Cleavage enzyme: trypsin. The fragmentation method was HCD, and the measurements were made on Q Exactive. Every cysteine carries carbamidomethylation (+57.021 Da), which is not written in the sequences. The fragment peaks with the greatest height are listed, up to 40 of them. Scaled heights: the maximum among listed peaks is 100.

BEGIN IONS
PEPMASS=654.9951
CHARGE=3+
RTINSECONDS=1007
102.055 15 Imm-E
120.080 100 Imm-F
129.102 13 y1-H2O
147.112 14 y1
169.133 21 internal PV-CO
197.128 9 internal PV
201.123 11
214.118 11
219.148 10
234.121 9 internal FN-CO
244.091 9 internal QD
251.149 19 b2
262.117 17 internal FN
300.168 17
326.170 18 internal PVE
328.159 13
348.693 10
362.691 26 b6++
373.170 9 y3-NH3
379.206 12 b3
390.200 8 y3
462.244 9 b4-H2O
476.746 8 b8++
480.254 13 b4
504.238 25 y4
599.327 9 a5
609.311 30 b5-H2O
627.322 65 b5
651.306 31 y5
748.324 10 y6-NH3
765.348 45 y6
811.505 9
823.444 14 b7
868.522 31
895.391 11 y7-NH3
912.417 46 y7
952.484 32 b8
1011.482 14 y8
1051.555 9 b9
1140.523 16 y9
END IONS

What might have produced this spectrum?
LHQTFPVEVFNFNQDK
How sure: 99%
Next best: none close

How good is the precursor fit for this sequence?
m/z (calc) = 654.9951; error = 0.0 ppm.

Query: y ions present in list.
y1, y3, y4, y5, y6, y7, y8 and y9.

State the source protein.
IPT/TIG domain-containing protein (DDB_G0281967, Q54T73, Dictyostelium discoideum), residues 373 to 388.